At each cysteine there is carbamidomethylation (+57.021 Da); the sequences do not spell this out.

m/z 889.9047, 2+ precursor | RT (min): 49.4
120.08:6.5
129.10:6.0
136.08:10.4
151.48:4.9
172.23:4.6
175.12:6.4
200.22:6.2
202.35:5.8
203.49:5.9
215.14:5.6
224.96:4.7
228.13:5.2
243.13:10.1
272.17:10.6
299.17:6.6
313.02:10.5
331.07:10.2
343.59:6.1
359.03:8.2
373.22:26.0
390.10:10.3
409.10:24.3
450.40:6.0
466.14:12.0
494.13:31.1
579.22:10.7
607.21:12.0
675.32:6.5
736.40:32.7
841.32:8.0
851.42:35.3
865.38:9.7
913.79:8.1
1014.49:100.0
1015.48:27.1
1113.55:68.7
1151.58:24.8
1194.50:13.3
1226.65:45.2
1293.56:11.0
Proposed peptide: CNDYLVYDSYLTPR (confidence 0.99)
Modified residues: only the fixed ones; Theoretical neutral mass: 1777.7981 Da; Error: -1.8 ppm; Protein match: Transmembrane protease serine 13 (TMPRSS13, Q9BYE2); Neutral mass: 1777.795 Da; Order taken from the database: C1-D3, Y4-L5, S9-L11
Peaks accounted for: 175.12: y1+ | 272.17: y2+ | 373.22: y3+ | 736.40: y6+ | 851.42: y7+ | 1014.49: y8+ | 1113.55: y9+ | 390.10: b3+ | 215.14: int LT | 136.08: immonium Y

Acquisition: The sample was taken from Homo sapiens. Digestion was done with trypsin. For these spectra the fragmentation method was HCD.